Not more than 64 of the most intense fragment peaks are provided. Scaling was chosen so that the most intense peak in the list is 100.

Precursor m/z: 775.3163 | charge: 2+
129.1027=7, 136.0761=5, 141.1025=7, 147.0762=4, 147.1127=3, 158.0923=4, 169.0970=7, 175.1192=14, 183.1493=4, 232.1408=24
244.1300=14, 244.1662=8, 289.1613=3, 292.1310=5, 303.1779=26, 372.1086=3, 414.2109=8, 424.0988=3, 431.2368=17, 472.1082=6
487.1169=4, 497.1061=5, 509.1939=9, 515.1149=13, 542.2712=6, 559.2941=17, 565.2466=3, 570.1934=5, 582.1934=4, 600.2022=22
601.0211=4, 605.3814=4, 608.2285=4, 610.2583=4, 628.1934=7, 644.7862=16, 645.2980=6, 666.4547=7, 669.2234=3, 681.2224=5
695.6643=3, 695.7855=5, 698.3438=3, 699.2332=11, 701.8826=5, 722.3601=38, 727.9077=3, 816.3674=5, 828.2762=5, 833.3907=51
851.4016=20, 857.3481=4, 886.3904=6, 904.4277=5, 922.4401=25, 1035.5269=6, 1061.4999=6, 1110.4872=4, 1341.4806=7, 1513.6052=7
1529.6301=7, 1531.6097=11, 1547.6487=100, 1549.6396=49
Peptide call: SGDAC(+57.02)IAEYQQAGR plus an aluminium ion in place of three protons (+23.958 Da), site not determined (90%)
Organism: Escherichia coli
Observed mass: 1548.618 Da
What each peak is:
175.12 → y1
232.14 → y2
303.18 → y3
431.24 → y4
559.29 → y5
722.36 → y6
851.40 → y7
922.44 → y8
1035.53 → y9
515.11 → b5
628.19 → b6
699.23 → b7
828.28 → b8
158.09 → y1-NH3
414.21 → y4-NH3
542.27 → y5-NH3
833.39 → y7-H2O
904.43 → y8-H2O
497.11 → b5-H2O
681.22 → b7-H2O
487.12 → a5
600.20 → a6
1549.64 → p
292.13 → int YQ
136.08 → immonium Y

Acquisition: The specimen is from Trypanosoma brucei. Sample details: material: cells; time: bloodstream form. Peptides were generated by digestion with trypsin. What were the spectra measured on? Q Exactive. Where isotope peaks gave a fragment's charge, it was converted to its singly charged m/z.